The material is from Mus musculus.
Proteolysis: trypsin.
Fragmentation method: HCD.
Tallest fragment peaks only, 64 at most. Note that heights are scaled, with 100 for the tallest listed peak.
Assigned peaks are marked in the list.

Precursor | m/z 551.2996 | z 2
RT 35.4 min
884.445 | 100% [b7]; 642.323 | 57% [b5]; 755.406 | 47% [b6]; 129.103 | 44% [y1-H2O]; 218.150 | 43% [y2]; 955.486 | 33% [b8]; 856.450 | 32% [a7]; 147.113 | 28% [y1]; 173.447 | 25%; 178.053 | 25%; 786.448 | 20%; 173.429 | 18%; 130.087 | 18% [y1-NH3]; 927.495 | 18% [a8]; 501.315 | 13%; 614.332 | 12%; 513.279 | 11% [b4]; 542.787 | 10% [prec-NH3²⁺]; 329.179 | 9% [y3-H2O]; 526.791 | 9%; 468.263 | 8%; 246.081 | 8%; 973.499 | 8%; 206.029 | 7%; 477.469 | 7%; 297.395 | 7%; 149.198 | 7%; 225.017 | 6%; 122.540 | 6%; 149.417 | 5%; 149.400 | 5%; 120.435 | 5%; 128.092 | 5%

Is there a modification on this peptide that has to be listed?
No, there is none to report.

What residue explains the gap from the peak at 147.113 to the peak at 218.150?
The distance between the peaks is 71.037, which fits the residue mass of alanine (A), 71.037.

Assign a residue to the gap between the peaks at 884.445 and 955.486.
It works out to 71.041, which fits alanine (A) (residue mass 71.037).

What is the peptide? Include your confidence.
RLNEELEAK (prob. 99%)

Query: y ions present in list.
y1 and y2.